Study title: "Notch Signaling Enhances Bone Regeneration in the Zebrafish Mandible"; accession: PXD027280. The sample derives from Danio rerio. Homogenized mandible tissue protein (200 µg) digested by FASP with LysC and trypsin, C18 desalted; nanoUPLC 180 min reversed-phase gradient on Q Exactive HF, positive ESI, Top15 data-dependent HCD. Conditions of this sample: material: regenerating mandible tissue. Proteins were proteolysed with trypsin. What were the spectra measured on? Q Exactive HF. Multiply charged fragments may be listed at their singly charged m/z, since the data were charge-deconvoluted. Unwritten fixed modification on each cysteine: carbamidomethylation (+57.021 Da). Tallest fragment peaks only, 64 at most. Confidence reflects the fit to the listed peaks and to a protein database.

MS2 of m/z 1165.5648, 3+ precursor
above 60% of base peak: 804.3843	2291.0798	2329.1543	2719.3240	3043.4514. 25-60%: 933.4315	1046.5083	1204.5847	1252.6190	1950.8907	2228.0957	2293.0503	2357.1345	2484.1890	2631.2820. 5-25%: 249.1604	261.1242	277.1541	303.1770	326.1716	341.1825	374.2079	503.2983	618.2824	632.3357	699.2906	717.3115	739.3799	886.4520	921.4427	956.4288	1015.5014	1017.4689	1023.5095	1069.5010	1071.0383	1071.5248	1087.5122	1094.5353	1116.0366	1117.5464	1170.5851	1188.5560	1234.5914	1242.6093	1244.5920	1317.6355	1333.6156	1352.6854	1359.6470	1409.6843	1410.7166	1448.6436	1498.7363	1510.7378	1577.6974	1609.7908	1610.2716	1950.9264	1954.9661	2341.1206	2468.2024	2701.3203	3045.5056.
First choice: LYSSPEVSFQQSWLNSAAFVSAAHFHANIER via the M+1 peak - medium; or LYSSPEVSFQQ[Deamidated]SWLNSAAFVSAAHFHANIER - very low
Deamidation and a 13C precursor both add about 1 Da.
Ions assigned (first sequence): 249.1604 is a2, 277.1541 is b2, 326.1716 is PEV internal, 739.3799 is y6, 886.4520 is y7, 921.4427 is y17++, 1023.5095 is y8, 1071.0383 is y19++, 1094.5353 is y9, 1234.5914 is y11-H2O, 1242.6093 is y22++, 1252.6190 is y11, 1359.6470 is y24++, 1498.7363 is y13, 1954.9661 is y18, 2228.0957 is y20, 2329.1543 is b21, 2484.1890 is y22, 2631.2820 is y23, 2701.3203 is y24-NH3, 3043.4514 is y27